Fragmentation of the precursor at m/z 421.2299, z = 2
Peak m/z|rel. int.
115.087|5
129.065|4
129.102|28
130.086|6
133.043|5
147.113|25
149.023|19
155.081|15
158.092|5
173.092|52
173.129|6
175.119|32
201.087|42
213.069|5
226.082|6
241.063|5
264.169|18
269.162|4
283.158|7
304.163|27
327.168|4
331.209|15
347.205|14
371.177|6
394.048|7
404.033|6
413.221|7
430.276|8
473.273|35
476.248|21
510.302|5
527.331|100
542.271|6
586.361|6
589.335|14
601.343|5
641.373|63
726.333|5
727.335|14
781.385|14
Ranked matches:
1) AENPVGVR	very high, 99%
Modified residues: none
Calculated mass: 840.4454 Da
Error: -0.1 ppm
Explained intensity: 51%
Bond coverage: 5 of 7
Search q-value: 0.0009
Order taken from the database: A1-E2, G6-V7
Assigned peaks:
175.12: y1
331.21: y3
430.28: y4
527.33: y5
264.17: y5²⁺
641.37: y6
201.09: b2
158.09: y1-NH3
510.30: y5-NH3
173.09: a2

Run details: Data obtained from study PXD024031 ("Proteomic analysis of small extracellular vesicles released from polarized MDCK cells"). Sample from Canis lupus familiaris. Serum-free media cleared by stepwise centrifugation and 0.22 µm filtration; sEVs pelleted by ultracentrifugation (P100); TCA precipitation; DTT/iodoacetic acid; trypsin; SCX and C18 tip cleanup; EASY-nLC 1200 with Q Exactive Plus, data-dependent MS/MS. Protein cleavage by trypsin.